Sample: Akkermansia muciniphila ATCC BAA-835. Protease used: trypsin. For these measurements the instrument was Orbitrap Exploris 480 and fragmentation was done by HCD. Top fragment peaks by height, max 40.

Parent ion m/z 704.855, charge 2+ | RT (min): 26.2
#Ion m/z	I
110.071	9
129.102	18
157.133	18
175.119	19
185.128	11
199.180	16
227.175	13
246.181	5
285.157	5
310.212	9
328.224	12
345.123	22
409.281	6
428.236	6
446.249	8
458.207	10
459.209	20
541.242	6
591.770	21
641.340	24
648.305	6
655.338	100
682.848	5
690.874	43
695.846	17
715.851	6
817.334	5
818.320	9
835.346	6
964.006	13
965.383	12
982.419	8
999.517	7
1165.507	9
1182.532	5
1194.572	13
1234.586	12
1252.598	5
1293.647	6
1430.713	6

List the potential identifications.
1) LITVFGCGGDRDR 99%

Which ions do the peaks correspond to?
y1 (175.119) | a2 (199.180) | b2 (227.175) | b3-H2O (310.212) | b3 (328.224) | b4-H2O (409.281) | y3-H2O (428.236) | y3 (446.249) | y10++ (541.242) | y11++ (591.770) | y12++ (648.305) | p-H2O++ (695.846) | y8-H2O (817.334) | y8-NH3 (818.320) | y8 (835.346) | y9-NH3 (965.383) | y9 (982.419) | y11-NH3 (1165.507) | y11 (1182.532) | b12 (1234.586)

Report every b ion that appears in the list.
b2, b3 and b12.